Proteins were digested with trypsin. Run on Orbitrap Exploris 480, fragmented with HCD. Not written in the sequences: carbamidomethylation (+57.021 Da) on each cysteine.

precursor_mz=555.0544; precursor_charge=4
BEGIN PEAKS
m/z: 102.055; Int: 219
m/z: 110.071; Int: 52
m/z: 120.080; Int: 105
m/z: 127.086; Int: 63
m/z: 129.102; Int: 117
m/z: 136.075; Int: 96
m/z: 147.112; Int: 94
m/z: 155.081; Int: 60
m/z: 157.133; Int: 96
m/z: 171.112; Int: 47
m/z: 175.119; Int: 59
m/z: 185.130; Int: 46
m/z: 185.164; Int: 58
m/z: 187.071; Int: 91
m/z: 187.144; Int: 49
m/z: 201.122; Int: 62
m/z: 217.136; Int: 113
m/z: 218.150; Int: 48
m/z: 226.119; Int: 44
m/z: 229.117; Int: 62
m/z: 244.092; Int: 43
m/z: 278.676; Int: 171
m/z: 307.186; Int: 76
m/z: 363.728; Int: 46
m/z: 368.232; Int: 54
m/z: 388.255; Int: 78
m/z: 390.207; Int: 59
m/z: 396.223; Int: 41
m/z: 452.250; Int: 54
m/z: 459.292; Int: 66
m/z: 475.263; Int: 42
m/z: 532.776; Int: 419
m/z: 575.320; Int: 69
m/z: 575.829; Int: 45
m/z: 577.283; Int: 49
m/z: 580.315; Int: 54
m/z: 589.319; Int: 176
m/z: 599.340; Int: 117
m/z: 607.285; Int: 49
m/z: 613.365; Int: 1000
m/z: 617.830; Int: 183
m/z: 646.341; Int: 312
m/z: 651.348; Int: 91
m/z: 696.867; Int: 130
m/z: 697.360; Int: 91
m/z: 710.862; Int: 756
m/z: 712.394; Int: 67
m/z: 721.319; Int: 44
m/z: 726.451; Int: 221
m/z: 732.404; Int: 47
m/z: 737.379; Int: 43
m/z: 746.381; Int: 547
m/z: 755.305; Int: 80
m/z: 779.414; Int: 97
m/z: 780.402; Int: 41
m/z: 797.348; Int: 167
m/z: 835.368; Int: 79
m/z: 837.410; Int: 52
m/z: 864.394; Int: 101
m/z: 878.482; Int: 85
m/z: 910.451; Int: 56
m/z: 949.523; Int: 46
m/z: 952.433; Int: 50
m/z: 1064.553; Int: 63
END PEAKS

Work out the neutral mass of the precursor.
The expression (m/z − 1.00728) × 4 evaluates to 2216.188 Da.

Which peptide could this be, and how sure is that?
IRDLSGHVADIGGEAIGPAGLAK
ID confidence: firm, 99%

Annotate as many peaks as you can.
102.055 → Imm-E
110.071 → Imm-H
127.086 → b2-NH3²⁺
129.102 → y1-H2O
147.112 → y1
155.081 → internal GP
157.133 → internal AI-CO
171.112 → internal VA
185.130 → internal AI
187.071 → internal AD
201.122 → y2-NH3
218.150 → y2
226.119 → internal GPA
229.117 → internal DL
244.092 → internal GGE
278.676 → y6²⁺
307.186 → y7²⁺
363.728 → y8²⁺
388.255 → y4
390.207 → b7²⁺
459.292 → y5
475.263 → b9²⁺
532.776 → b10²⁺
580.315 → b11-H2O²⁺
589.319 → b11²⁺
613.365 → y7
617.830 → b12²⁺
646.341 → b13²⁺
710.862 → b14²⁺
726.451 → y8
737.379 → b15-H2O²⁺
746.381 → b15²⁺
779.414 → b7
878.482 → b8
949.523 → b9
1064.553 → b10